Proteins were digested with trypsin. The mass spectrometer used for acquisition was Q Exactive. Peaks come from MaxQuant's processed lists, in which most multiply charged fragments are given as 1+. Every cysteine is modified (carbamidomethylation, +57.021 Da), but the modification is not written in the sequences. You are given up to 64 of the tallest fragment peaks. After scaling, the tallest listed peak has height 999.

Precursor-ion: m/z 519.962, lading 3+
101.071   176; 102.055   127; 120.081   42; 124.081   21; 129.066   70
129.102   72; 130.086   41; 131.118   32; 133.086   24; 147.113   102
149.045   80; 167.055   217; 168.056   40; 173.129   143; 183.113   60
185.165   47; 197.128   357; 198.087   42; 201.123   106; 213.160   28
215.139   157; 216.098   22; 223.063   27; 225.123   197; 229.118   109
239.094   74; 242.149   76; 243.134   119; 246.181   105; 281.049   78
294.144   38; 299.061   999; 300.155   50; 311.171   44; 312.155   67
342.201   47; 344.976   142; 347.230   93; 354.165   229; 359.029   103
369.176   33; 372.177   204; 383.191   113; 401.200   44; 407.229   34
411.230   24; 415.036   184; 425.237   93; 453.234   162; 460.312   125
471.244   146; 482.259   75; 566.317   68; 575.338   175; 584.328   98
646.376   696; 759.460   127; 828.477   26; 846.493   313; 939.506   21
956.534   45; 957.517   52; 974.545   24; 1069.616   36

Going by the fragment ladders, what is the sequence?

Since the precursor at m/z 519.962 has charge 3+, its neutral mass is 1556.864 Da.

From a start of water plus a proton (19.018), the y ions read from the C-terminal end:
y1 147.113: +128.095 = K
y2 246.181: +99.068 = V
y3 347.230: +101.049 = T
y4 460.312: +113.082 = L/I
y5 575.338: +115.026 = D
y6 646.376: +71.038 = A
y7 759.460: +113.084 = L/I
y8 846.493: +87.033 = S
y9 974.545: +128.052 = Q
From the end of the y ladder to the whole peptide (MH+): 583.33 = a stretch of undetermined residues

b ladder (N-terminus first), start = proton (1.007):
b2 243.134: +242.127 = tentatively E + L/I, or K + N, order unknown
b3 372.177: +129.043 = E
b4 471.244: +99.067 = V
b5 584.328: +113.084 = L/I

Together the steps give {242.127}EVLQSLADLTVK, with each open stretch written as its mass. Leu and Ile weigh the same, so both are written L.

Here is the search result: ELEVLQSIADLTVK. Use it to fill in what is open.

The gap of 242.127 is EL, calculated 242.127.
Total: 1556.866 Da calculated, 1556.864 Da from the precursor.

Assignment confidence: high
Peak annotations:
147.113 → y1
246.181 → y2
347.230 → y3
460.312 → y4
575.338 → y5
646.376 → y6
759.460 → y7
846.493 → y8
974.545 → y9
243.134 → b2
372.177 → b3
471.244 → b4
584.328 → b5
129.102 → y1-H2O
130.086 → y1-NH3
828.477 → y8-H2O
956.534 → y9-H2O
957.517 → y9-NH3
1069.616 → y10-H2O
225.123 → b2-H2O
354.165 → b3-H2O
453.234 → b4-H2O
566.317 → b5-H2O
102.055 → a1
215.139 → a2
173.129 → int SI-CO
183.113 → int SI-H2O
185.165 → int VL-CO
198.087 → int QS-H2O
201.123 → int SI
213.160 → int VL
216.098 → int QS
229.118 → int EV
242.149 → int LQ
300.155 → int IAD
342.201 → int LEV
401.200 → int ADLT
101.071 → immonium Q